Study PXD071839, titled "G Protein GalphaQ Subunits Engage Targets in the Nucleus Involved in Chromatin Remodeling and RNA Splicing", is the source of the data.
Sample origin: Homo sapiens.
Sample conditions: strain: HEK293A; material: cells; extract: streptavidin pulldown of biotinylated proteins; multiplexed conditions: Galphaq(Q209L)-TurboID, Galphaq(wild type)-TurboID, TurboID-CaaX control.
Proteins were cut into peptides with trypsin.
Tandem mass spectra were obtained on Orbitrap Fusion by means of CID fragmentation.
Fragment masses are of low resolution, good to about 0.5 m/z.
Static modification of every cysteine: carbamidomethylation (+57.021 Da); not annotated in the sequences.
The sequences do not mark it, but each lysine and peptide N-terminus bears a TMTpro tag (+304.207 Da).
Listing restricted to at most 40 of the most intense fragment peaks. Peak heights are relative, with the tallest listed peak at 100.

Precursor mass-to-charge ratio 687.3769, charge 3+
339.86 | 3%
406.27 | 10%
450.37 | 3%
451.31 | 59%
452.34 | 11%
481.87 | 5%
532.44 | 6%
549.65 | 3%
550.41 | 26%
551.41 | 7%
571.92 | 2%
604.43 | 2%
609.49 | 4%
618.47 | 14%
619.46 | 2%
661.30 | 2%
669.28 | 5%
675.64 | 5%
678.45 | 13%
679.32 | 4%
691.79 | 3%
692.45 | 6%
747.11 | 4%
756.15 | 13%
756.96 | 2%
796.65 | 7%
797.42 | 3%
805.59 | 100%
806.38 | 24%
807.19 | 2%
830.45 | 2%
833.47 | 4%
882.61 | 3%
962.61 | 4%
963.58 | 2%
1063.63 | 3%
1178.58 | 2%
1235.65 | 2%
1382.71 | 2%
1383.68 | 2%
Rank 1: TPTTQETDGFQVK
How sure: high
Precursor mass error: +0.3 ppm | Cleavages seen: 10 of 12 | Taxon: Homo sapiens | Observed mass: 2059.109 Da
Annotated peaks: 451.31 [y1]; 550.41 [y2]; 678.45 [y3]; 339.86 [y3^2+]; 882.61 [y5]; 406.27 [b1]; 604.43 [b3]; 833.47 [b5]; 962.61 [b6]; 481.87 [b6^2+]; 1063.63 [b7]; 1178.58 [b8]; 1235.65 [b9]; 618.47 [b9^2+]; 1382.71 [b10]; 691.79 [b10^2+]; 756.15 [b11^2+]; 805.59 [b12^2+]; 609.49 [b9-H2O^2+]; 747.11 [b11-H2O^2+]; 452.34 [y1 13C]; 551.41 [y2 13C]; 679.32 [y3 13C]; 963.58 [b6 13C]; 1383.68 [b10 13C]